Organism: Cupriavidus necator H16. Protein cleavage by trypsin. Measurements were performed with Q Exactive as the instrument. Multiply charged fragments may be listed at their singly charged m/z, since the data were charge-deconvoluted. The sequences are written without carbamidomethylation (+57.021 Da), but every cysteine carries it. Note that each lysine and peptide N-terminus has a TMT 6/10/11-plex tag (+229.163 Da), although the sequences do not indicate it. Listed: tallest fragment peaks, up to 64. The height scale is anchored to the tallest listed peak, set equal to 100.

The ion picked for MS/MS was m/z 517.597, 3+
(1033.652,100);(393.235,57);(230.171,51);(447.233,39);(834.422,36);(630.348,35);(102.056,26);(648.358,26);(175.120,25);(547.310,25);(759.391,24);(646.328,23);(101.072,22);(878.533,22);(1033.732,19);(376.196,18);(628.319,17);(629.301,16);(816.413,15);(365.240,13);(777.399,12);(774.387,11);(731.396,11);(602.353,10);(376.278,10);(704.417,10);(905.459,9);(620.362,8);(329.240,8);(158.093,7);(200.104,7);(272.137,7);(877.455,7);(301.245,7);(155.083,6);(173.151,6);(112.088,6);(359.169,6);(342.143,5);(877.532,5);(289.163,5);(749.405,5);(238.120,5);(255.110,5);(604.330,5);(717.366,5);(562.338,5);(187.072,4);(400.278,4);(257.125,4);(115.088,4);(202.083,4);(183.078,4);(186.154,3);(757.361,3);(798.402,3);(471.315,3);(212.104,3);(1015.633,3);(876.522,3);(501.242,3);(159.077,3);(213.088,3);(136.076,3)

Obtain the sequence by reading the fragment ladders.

Taking the precursor at m/z 517.597 with its charge of 3+, we get a neutral mass of 1549.769 Da.

y series, read from the C-terminus, starting from water plus a proton (19.018):
y1 175.120: +156.102 = R
y2 289.163: +114.043 = N
y3 376.196: +87.033 = S
y4 447.233: +71.037 = A
y6 646.328: +199.095 = tentatively A + Q, order unknown
y7 717.366: +71.038 = A
y8 774.387: +57.021 = G
Spacing between the final y ion and MH+: 776.39 = a gap of unknown composition

The b-ion series, read from the N-terminus, with a start of 1.007 (one proton):
b1 393.235: +392.228 = Y with the terminal +229.16
b3 547.310: +154.075 = tentatively G + P, order unknown
b4 648.358: +101.048 = T
b5 777.399: +129.041 = E
b6 834.422: +57.023 = G
b7 905.459: +71.037 = A

That gives Y<gap 154.075>TEGA<gap 199.095>ASNR; these steps do not settle the rest.

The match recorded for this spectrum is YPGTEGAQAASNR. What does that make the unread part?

The gap of 154.075 is PG, calculated 154.074.
The gap of 199.095 is QA, calculated 199.096.
Its calculated mass is 1549.769 Da, and the precursor gives 1549.769.

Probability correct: 99%
Assigned peaks: 101.072 -> imm Q; 102.056 -> imm E; 112.088 -> imm R-17; 136.076 -> imm Y; 155.083 -> int PG; 158.093 -> y1-17; 159.077 -> int GT; 175.120 -> y1; 187.072 -> int EG; 200.104 -> int AQ; 202.083 -> int SN; 230.171 -> intact tag; 257.125 -> int GAQ; 272.137 -> y2-17; 289.163 -> y2; 359.169 -> y3-17; 365.240 -> a1; 376.196 -> y3; 393.235 -> b1; 447.233 -> y4; 501.242 -> y5-17; 547.310 -> b3; 620.362 -> a4; 628.319 -> y6-18; 629.301 -> y6-17; 630.348 -> b4-18; 646.328 -> y6; 648.358 -> b4; 717.366 -> y7; 749.405 -> a5; 757.361 -> y8-17; 759.391 -> b5-18; 774.387 -> y8; 777.399 -> b5; 816.413 -> b6-18; 834.422 -> b6; 905.459 -> b7